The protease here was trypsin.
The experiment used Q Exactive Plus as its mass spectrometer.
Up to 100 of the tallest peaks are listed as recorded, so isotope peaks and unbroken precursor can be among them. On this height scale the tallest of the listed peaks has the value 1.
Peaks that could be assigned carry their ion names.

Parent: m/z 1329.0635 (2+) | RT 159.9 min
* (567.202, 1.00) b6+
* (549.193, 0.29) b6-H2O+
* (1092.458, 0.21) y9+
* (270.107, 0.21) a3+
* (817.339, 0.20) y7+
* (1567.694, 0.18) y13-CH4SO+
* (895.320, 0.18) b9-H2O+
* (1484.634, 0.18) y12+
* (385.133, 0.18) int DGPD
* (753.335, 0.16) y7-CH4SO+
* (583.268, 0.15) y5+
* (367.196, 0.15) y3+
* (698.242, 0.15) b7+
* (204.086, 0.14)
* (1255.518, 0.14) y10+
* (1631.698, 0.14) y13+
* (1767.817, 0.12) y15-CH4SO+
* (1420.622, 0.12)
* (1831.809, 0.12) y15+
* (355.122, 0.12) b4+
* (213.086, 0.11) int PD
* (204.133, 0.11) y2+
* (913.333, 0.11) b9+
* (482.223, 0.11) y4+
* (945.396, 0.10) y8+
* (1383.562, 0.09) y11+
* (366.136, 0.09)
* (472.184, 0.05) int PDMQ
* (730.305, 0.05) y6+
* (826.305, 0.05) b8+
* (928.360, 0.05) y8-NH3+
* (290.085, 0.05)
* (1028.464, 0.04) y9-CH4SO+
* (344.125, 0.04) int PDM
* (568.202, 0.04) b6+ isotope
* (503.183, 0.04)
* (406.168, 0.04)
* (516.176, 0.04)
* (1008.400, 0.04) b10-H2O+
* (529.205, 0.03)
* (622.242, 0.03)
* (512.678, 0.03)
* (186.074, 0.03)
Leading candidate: (-17.03)-QADGPDMQSLFTQYFQSM(+15.99)TDYGK, confident
PTMs: cyclisation to pyroglutamate on the N-terminus and oxidation on M18
Mass error: +1.0 ppm
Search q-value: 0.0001
Neutral mass: 2656.112 Da
Residues whose order the peaks leave open: Q1-G4, P5-D6, G22-K23